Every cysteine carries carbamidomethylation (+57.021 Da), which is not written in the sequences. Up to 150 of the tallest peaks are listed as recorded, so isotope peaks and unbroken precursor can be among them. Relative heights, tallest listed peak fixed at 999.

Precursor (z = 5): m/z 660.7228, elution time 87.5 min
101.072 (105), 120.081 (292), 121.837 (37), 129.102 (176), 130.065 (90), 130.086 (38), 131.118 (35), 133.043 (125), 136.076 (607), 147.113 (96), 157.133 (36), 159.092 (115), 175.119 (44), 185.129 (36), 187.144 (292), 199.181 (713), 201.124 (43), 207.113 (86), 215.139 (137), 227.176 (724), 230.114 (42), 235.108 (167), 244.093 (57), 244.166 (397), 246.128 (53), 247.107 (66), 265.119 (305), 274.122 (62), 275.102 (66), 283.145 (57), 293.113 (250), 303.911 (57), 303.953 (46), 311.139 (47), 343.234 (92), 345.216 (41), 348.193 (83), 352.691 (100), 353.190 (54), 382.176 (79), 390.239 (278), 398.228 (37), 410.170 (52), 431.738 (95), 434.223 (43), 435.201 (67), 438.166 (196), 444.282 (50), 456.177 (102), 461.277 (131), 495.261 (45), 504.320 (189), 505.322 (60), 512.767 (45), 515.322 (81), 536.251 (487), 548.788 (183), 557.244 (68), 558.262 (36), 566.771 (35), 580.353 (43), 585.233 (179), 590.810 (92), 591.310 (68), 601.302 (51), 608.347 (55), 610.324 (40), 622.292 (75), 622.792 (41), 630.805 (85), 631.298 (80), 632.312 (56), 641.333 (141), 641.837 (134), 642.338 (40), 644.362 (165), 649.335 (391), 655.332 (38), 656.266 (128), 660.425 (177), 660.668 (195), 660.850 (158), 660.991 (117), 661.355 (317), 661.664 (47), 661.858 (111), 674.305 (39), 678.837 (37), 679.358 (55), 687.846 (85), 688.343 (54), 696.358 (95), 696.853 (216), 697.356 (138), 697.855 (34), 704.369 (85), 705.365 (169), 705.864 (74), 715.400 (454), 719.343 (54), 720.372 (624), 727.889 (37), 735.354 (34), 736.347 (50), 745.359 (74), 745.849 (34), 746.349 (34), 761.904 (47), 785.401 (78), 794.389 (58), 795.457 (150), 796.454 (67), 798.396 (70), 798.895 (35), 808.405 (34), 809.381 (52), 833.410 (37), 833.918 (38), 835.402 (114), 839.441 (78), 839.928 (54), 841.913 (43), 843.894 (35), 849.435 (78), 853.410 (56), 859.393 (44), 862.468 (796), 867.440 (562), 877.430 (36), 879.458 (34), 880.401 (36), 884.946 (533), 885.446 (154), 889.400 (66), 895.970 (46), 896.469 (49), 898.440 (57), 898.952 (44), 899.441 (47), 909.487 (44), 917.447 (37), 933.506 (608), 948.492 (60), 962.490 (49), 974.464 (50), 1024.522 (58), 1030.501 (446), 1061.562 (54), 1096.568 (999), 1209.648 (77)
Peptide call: LCDKTTPTGWTLDQCIQTGVDNPGHPFIK, 99%
Modified residues: only the fixed ones
Chemical formula: C144H223N39O46S2
Monoisotopic mass: 3298.5751 Da
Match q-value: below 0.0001
Taxon: Mus musculus
Neutral mass: 3298.578 Da
Order not shown by the fragments: L1-C2, D3-T6, P7-T8, W10-T11, G19-V20, P23-H25, P26-I28
Assignments: 147.113 y(1), 504.320 y(4), 795.457 y(7), 398.228 y(7) 2+, 909.487 y(8), 1024.522 y(9), 512.767 y(9) 2+, 590.810 y(11) 2+, 641.333 y(12) 2+, 705.365 y(13) 2+, 761.904 y(14) 2+, 841.913 y(15) 2+, 274.122 b(2), 719.343 b(6), 917.447 b(8), 974.464 b(9), 631.298 b(11) 2+, 687.846 b(12) 2+, 745.359 b(13) 2+, 809.381 b(14) 2+, 889.400 b(15) 2+, 129.102 y(1)-H2O, 130.086 y(1)-NH3, 390.239 y(3)-NH3, 696.358 y(13)-H2O 2+, 696.853 y(13)-NH3 2+, 833.410 y(15)-NH3 2+, 622.292 b(11)-H2O 2+, 678.837 b(12)-H2O 2+, 736.347 b(13)-H2O 2+, 880.401 b(15)-H2O 2+, 246.128 a(2), 101.072 imm Q, 120.081 imm F, 133.043 imm C(cam), 159.092 imm W, 505.322 y(4) 13C, 591.310 y(11) 2+ 13C, 622.792 b(11)-H2O 2+ 13C, 641.837 y(12) 2+ 13C, 642.338 y(12) 2+ 13C2, 688.343 b(12) 2+ 13C, 697.356 y(13)-NH3 2+ 13C, 697.855 y(13)-NH3 2+ 13C2, 705.864 y(13) 2+ 13C, 796.454 y(7) 13C, 833.918 y(15)-NH3 2+ 13C

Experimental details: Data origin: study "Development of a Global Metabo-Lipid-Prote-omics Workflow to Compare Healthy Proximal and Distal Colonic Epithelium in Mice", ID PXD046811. Species of origin: Mus musculus. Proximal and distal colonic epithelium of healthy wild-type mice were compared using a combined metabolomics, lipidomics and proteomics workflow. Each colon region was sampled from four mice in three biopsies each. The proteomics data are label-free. The sample: genotype: wild type; health: healthy. Protein digestion was performed with trypsin. Fragmentation: HCD; instrument: Q Exactive HF-X.